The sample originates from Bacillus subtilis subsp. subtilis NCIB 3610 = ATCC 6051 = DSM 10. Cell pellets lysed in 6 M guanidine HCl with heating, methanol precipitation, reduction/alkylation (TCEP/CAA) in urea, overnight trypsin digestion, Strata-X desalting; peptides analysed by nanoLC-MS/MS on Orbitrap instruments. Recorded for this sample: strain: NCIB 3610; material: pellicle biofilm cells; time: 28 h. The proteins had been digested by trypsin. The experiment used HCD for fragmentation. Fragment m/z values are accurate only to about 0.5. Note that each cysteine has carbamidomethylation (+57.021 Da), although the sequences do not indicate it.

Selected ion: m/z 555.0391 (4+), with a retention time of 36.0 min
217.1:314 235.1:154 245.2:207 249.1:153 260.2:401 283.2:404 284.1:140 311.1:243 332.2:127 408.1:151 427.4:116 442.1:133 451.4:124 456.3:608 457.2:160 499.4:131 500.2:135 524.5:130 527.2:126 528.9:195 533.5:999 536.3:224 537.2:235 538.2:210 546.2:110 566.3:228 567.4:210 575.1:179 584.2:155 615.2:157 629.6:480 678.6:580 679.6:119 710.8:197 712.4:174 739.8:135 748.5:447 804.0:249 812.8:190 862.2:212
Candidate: SPFYVQHETETWKQPVIK - 0.99
Molecular formula: C104H153N25O29
Theoretical neutral mass: 2216.1266 Da
Matched intensity: 47%
Cleavages seen: 12 of 17
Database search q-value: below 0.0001
Protein's organism: Bacillus subtilis
Annotated peaks: 260.2: y2, 456.3: y4, 584.2: y5, 712.4: y6, 500.2: y8++, 615.2: y10++, 748.5: y12++, 499.4: y12+++, 812.8: y13++, 862.2: y14++, 575.1: y14+++, 629.6: y15+++, 678.6: y16+++, 710.8: y17+++, 332.2: b3, 566.3: y5-H2O or a5, 457.2: y4 isotope